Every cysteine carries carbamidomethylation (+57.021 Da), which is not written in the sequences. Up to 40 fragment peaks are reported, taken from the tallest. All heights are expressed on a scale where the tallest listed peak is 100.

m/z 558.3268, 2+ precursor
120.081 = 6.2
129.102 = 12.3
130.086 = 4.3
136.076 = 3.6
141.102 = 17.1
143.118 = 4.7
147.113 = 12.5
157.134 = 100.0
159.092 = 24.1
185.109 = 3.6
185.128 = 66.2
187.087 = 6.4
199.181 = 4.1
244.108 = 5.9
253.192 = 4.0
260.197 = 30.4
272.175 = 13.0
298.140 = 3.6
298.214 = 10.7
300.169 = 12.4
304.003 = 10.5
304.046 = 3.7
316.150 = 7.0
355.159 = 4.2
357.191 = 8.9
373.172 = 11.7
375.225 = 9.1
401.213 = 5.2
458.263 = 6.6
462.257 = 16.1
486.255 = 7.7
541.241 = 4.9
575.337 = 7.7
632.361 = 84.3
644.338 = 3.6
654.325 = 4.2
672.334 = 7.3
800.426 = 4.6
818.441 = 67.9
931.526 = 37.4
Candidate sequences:
1) AILWGLSDLK (confident)
Mods: none | Elemental formula: C53H86N12O14 | Theoretical neutral mass: 1114.6386 Da | Precursor error: +0.4 ppm | Bond coverage: 8 of 9 | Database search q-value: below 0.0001 | From protein: L-serine dehydratase (HCBAA847_0685, A0AAI8MLT2) | Species: Helicobacter cinaedi | Precursor neutral mass: 1114.639 Da | Order not shown by the fragments: A1-I2
Ion assignments:
147.113	y1 +K
260.197	y2 +L
375.225	y3 +D
462.257	y4 +S
575.337	y5 +L
632.361	y6 +G
818.441	y7 +W
931.526	y8 +L
185.128	b2 +AI
298.214	b3 +L
129.102	y1-H2O
130.086	y1-NH3
800.426	y7-H2O
401.213	y7-NH3(2+)
157.134	a2
244.108	int. WG
272.175	int. LW-CO
298.140	int. LSD-H2O
300.169	int. LW
316.150	int. LSD
357.191	int. LWG
373.172	int. GLSD
159.092	imm W

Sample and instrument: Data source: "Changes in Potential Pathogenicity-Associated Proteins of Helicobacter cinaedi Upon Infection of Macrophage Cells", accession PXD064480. Species: Helicobacter cinaedi CCUG 18818 = ATCC BAA-847. Sample conditions: strain: ATCC BAA-847. Protease used: trypsin. The data come from Q Exactive HF.